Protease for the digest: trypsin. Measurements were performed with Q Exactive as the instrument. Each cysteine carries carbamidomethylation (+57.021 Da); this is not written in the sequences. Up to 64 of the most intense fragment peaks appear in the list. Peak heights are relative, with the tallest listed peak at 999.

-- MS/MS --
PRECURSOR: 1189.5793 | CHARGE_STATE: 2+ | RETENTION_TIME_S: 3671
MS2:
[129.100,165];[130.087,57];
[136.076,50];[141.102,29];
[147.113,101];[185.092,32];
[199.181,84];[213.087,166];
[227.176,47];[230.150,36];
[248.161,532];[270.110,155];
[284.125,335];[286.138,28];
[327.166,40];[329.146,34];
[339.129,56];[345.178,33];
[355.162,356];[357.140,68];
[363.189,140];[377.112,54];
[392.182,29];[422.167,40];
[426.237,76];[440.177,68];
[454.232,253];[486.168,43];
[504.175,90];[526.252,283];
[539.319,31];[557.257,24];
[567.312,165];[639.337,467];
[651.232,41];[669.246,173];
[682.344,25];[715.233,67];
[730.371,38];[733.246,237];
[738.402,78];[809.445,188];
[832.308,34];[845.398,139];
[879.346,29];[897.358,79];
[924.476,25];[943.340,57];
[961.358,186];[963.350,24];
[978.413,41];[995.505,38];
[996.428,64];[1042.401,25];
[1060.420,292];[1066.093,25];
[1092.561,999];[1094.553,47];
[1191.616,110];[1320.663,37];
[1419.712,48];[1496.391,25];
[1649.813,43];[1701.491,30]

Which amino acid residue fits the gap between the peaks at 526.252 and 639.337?
A gap of 113.085 fits leucine or isoleucine (L/I), residue mass 113.084.

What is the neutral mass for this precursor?
(m/z − 1.00728) × 2 = 2377.144 Da.

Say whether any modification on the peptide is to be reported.
Yep: oxidation on M7.

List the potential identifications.
LLPDGSM(+15.99)GGDVEVPADAVLYDTK
Probability correct: 99%

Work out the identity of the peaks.
- 130.09: y1-NH3
- 136.08: imm. Y
- 147.11: y1
- 185.09: internal PD-CO
- 199.18: a2
- 213.09: internal PD
- 227.18: b2
- 230.15: y2-H2O
- 248.16: y2
- 270.11: internal PDG
- 284.13: internal PAD
- 286.14: internal DAV
- 329.15: internal GGDV
- 345.18: y3-H2O
- 355.16: internal PADA
- 357.14: internal PDGS
- 363.19: y3
- 377.11: internal M(+15.99)GGD
- 392.18: internal LYD
- 454.23: internal PADAV
- 504.18: internal PDGSM(+15.99)
- 526.25: y4
- 567.31: internal PADAVL
- 639.34: y5
- 738.40: y6
- 809.45: y7
- 924.48: y8
- 995.51: y9
- 1092.56: y10
- 1191.62: y11
- 1320.66: y12

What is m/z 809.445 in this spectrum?
The ion y7 accounts for m/z 809.445: the last 7 residues (AVLYDTK), charge 1+.

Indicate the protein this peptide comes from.
Solute-binding protein family 5 domain-containing protein (TPHV1_70020, A0A0B7GZT4, Treponema phagedenis), residues 481 to 503 (other genes whose proteins hold it: 1).

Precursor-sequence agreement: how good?
The computed m/z is 1189.5752; the error is therefore +3.4 ppm.